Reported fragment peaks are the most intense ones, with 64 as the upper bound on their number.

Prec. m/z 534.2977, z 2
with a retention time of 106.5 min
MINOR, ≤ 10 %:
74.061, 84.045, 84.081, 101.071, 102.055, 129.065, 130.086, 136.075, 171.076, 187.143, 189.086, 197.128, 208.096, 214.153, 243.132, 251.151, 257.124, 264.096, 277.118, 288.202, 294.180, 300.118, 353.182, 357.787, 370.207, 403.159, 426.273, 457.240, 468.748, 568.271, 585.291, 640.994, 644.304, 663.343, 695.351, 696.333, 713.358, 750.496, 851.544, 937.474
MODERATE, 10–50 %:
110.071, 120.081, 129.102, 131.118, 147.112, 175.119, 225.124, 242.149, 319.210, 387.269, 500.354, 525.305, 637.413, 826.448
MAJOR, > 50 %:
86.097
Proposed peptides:
  LQIQQYFK | 0.99
PTMs: none | Molecular formula: C51H78N12O13 | Precursor error: -0.3 ppm | Cleavages seen: 5 of 7 | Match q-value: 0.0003 | Protein match: Syntaxin UFE1 (UFE1, P41834) | Protein positions: 96-103 | Neutral mass: 1066.581 Da | Order taken from the database: L1-Q2
Fragment matches: y1 at 147.112 | y2 at 294.180 | y3 at 457.240 | y5 at 713.358 | y6 at 826.448 | b2 at 242.149 | y1-H2O at 129.102 | y1-NH3 at 130.086 | y4-NH3 at 568.271 | y5-NH3 at 696.333 | y7-NH3 at 937.474 | b2-NH3 at 225.124 | a2 at 214.153 | internal QQ at 257.124 | internal QIQ at 370.207 | immonium Q-NH3 at 84.045 | immonium K-NH3 at 84.081 | immonium L/I at 86.097 | immonium Q at 101.071 | immonium F at 120.081 | immonium Y at 136.075

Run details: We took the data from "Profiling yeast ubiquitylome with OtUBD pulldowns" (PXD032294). Sample organism: Saccharomyces cerevisiae. Recorded for this sample: material: whole cell lysate, affinity pulldown eluate; medium: YPD; time: mid-exponential phase. The sample was digested using trypsin. Source instrument: Q Exactive.